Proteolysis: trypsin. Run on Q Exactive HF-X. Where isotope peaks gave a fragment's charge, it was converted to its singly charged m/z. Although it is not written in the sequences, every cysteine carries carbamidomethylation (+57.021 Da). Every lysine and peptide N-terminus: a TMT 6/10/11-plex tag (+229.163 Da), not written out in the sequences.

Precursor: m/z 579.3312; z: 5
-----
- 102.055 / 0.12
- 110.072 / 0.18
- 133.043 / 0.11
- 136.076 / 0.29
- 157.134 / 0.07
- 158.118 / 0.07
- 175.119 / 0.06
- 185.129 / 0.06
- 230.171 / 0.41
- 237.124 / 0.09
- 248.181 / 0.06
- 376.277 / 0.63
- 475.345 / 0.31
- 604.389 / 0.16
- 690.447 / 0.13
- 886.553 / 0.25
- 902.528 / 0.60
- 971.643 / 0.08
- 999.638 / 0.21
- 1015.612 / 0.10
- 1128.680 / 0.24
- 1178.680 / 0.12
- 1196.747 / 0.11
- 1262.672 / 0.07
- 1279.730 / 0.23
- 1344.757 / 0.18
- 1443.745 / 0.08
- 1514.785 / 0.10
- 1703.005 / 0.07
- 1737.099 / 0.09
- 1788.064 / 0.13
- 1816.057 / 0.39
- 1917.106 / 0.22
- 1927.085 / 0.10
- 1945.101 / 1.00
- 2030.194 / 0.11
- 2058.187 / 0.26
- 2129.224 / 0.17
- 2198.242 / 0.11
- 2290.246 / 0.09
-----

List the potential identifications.
NKQGLETDNKELACEVK (0.99)

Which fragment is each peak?
376.277  y1+
475.345  y2+
604.389  y3+
886.553  b4+
999.638  b5+
1128.680  b6+
1344.757  b8+
1816.057  b10+
1945.101  b11+
2058.187  b12+
2129.224  b13+
1927.085  b11-H2O+
971.643  a5+
1788.064  a10+
1917.106  a11+
2030.194  a12+
157.134  int(LA-CO)
185.129  int(LA)
102.055  immonium E
133.043  immonium C(cam)
230.171  tag ion